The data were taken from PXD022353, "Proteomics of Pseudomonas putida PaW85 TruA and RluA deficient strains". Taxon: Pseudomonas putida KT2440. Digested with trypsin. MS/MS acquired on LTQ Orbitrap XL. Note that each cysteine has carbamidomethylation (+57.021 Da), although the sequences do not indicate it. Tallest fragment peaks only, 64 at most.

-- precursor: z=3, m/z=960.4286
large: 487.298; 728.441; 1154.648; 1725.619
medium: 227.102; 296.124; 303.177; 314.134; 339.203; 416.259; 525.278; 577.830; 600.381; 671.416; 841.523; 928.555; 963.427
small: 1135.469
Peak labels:
mz,ion
303.177,y3
416.259,y4
487.298,y5
600.381,y6
671.416,y7
728.441,y8
841.523,y9
928.555,y10
1154.648,y12
577.830,y12^2+
339.203,b3
525.278,b4
963.427,b7
1135.469,b9
1725.619,b14
227.102,internal-EP
296.124,internal-PES-H2O
314.134,internal-PES
Candidates:
- (-17.03)-QKVWCFMGDGECDEPESLGAIALAGR | near certain
Modified residues: cyclisation to pyroglutamate on the N-terminus | Elemental formula: C123H187N33O41S3 | Monoisotopic mass: 2878.2724 Da | Bond coverage: 13 of 25 | Source protein: Pyruvate dehydrogenase E1 component (aceE, Q88QZ5) | Residues the ladder does not order: Q1-V3, C5-M7, G8-D9, G10-E14, P15-E16, A24-R26